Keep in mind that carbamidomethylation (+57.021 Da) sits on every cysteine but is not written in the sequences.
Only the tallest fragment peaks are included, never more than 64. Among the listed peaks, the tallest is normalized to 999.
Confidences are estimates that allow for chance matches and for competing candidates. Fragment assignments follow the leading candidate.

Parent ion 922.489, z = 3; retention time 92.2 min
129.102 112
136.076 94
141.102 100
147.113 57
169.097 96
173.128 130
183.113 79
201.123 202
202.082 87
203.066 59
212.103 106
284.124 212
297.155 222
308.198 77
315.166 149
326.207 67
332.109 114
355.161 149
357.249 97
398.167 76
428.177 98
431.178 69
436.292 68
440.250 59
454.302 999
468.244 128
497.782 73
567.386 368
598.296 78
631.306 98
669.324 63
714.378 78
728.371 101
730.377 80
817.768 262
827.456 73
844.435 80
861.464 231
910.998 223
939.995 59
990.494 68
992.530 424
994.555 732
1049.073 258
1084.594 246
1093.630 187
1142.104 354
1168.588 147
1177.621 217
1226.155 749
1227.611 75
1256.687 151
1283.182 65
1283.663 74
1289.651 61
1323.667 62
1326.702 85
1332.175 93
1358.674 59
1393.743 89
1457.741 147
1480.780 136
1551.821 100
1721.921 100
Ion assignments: y1 +K (147.113), y3 +PL (357.249), y4 +P (454.302), y5 +L (567.386), y9 (994.555), y9²⁺ (497.782), y10 +V (1093.630), y11 +Y (1256.687), y12 +H (1393.743), y13 +S (1480.780), y14 +A (1551.821), y16 +GL (1721.921), y16²⁺ (861.464), y17²⁺ +V (910.998), y18²⁺ +Y (992.530), y19²⁺ +L (1049.073), y20²⁺ +A (1084.594), y21²⁺ +D (1142.104), y22²⁺ +A (1177.621), y23²⁺ +P (1226.155), y23³⁺ (817.768), y24²⁺ +N (1283.182), b2 +IS (201.123), b3 +N (315.166), b7 (669.324), y1-H2O (129.102), y4-H2O (436.292), y8-H2O²⁺ (440.250), b2-H2O (183.113), b3-H2O (297.155), a2 (173.128), internal PA-CO (141.102), internal PA (169.097), internal SN (202.082), internal NP (212.103), internal PAD (284.124), internal LPP (308.198), internal PADA (355.161), internal NPAD (398.167), internal PSQD (428.177), internal PADAL (468.244), internal PADALY (631.306), immonium Y (136.076)
Proposed sequence: ISNPADALYVGLASHYVPSQDLPPLK [99%]
Modifications: none | Explained intensity: 83% | Precursor neutral mass: 2764.445 Da | Residues whose order the peaks leave open: I1-S2, G11-L12, P18-D21, P24-L25

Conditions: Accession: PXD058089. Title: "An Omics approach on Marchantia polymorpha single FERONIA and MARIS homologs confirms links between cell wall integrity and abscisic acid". Taxon: Marchantia polymorpha. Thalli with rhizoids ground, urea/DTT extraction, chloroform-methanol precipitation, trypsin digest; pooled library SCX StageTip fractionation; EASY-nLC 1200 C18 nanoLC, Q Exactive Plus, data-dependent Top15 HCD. Experimental condition: run type: fraction series; material: thallus with rhizoids; pooled conditions: Tak-1, Tak-2, Mpfer-1, Mpmri-1; extract: strong cation exchange fractionation; fraction: SCX fraction 8. Cleavage enzyme: trypsin. MS2 spectra: HCD, acquired on Q Exactive Plus.